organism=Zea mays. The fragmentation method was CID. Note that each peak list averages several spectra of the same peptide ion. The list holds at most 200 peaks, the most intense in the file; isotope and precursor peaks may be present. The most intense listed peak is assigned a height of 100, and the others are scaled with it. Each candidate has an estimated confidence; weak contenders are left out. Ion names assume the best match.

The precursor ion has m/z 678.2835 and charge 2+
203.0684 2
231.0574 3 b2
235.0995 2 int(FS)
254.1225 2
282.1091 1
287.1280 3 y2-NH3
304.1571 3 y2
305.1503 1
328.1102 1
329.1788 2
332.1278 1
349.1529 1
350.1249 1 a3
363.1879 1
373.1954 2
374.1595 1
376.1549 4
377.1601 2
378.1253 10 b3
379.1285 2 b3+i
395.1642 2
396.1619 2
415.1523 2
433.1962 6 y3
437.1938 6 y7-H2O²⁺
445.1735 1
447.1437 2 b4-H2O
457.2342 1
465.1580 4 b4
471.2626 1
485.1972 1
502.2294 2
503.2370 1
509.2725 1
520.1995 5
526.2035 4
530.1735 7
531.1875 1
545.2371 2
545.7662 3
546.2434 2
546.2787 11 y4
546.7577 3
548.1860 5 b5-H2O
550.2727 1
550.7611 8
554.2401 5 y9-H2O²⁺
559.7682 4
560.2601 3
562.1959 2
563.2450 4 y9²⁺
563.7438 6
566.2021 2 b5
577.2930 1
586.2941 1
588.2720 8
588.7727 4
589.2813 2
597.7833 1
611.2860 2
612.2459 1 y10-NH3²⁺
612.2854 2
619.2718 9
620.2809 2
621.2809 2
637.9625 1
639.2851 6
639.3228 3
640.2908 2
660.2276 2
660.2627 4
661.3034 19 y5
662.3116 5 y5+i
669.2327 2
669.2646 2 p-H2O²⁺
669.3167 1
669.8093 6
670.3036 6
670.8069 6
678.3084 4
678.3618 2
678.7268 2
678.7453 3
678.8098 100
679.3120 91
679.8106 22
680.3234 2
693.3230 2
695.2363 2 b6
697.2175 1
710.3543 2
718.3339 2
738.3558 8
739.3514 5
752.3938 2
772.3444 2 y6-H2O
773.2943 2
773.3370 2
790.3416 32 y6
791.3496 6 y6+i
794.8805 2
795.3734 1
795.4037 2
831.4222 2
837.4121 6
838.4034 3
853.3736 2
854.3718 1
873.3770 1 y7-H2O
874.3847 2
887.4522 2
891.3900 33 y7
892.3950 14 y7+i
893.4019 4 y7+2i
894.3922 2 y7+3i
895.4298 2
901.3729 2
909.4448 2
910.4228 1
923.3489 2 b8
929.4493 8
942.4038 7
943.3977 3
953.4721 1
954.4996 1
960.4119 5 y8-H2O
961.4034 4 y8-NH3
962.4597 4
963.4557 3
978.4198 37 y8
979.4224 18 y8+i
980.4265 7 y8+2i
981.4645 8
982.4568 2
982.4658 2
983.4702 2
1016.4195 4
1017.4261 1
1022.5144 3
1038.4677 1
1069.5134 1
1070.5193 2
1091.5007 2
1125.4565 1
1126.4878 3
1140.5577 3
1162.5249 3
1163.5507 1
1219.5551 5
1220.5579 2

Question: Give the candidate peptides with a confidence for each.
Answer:
* DDFSTEDLEER | near certain, 99%

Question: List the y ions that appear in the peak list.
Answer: y2, y3, y4, y5, y6, y7, y8 and y9.